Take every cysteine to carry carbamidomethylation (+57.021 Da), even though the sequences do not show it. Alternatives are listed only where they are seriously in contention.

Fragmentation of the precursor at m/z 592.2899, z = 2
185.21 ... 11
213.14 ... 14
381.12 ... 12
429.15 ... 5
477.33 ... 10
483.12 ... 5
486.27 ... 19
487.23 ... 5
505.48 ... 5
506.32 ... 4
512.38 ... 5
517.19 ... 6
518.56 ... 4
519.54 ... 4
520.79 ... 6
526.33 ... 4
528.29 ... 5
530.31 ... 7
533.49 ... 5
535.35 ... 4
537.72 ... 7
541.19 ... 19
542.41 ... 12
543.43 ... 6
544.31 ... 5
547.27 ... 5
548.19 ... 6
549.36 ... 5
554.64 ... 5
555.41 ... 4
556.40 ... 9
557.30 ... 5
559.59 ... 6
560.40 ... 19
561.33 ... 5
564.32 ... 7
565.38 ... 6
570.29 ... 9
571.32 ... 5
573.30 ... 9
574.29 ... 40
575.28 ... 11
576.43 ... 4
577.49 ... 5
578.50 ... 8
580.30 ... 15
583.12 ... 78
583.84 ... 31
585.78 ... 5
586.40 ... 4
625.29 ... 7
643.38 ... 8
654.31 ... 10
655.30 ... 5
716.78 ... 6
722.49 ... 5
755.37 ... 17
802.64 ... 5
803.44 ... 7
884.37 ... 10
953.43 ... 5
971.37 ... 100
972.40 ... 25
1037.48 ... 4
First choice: VISETLCSM(ox)K
ID confidence: 0.99
Could also be: n/a
PTMs: oxidation on M9
Formula: C48H86N12O18S2
Theoretical neutral mass: 1182.5624 Da
Precursor error: +2.4 ppm
Bonds covered: 7 of 9
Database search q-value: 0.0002
Peptide ends: one end was not made by the enzyme
Order not fixed by the main ion series: V1-I2, S8-M9
Peak annotations: 185.21: a2, 213.14: b2, 381.12: y3, 429.15: b4, 477.33: y8-H2O(2+), 486.27: y8(2+), 530.31: b5, 541.19: y4, 583.12: parent-H2O(2+), 625.29: b6-H2O, 643.38: b6, 654.31: y5, 655.30: y5+i, 755.37: y6, 803.44: b7, 884.37: y7, 953.43: y8-H2O, 971.37: y8, 972.40: y8+i, 1037.48: b9

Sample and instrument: Recorded for this sample: run type: standard; material: synthetic tryptic peptide pool. Peptides were fragmented with CID and the spectra were recorded on Orbitrap Fusion ETD. MS2 resolution: low (0.5 m/z tolerance). These are synthetic peptides, not a digest.